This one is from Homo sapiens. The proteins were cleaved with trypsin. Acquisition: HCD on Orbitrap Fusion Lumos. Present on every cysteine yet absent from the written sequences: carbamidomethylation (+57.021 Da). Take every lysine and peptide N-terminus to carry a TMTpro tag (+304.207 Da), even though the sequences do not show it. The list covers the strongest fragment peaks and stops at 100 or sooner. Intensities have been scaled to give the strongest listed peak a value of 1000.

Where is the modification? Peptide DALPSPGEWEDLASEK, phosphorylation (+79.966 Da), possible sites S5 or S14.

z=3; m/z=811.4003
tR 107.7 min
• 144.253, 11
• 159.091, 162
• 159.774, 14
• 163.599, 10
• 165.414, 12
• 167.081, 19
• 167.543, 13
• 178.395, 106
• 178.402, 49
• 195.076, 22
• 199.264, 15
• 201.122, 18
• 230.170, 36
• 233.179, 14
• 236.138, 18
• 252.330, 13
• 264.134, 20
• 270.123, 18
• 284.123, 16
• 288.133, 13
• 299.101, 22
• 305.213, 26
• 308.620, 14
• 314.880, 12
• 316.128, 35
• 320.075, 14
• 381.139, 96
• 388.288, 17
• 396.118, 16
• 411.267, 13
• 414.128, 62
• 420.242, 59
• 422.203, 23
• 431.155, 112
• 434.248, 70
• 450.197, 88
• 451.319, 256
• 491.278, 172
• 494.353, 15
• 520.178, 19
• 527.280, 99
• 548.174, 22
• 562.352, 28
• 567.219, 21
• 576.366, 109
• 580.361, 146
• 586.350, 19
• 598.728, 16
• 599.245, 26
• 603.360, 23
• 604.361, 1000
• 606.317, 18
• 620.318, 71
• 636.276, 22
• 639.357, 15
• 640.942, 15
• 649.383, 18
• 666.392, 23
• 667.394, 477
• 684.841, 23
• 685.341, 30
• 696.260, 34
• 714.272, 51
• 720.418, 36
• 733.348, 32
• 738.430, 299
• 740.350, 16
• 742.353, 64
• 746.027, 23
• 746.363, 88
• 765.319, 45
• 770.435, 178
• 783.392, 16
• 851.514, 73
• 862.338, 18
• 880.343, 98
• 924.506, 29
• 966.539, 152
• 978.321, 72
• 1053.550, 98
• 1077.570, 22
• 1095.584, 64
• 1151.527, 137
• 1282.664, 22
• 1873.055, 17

Site assignment: S5 (DALPS(ph)PGEWEDLASEK). y3 at 667.394, y4 at 738.430 and y6 at 966.539 can be matched with the modification on S5, but not with it on S14.

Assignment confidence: 0.99
Assignments: immonium W at 159.09, PGE internal at 284.12, EW-CO internal at 288.13, cleaved tag at 305.21, EW internal at 316.13, b1 at 420.24, WED internal at 431.16, y1 at 451.32, b2 at 491.28, PS(ph)PGE internal at 548.17, y2-H2O at 562.35, a3 at 576.37, y2 at 580.36, b3-H2O at 586.35, PGEWE internal at 599.25, b3 at 604.36, y3-H2O at 649.38, y3 at 667.39, PGEWED internal at 714.27, y4-H2O at 720.42, y4 at 738.43, b5-H3PO4 at 770.44, y5 at 851.51, b7-H3PO4 at 924.51, y6 at 966.54, b8-H3PO4 at 1053.55, y7-H2O at 1077.57, y7 at 1095.58, b8 at 1151.53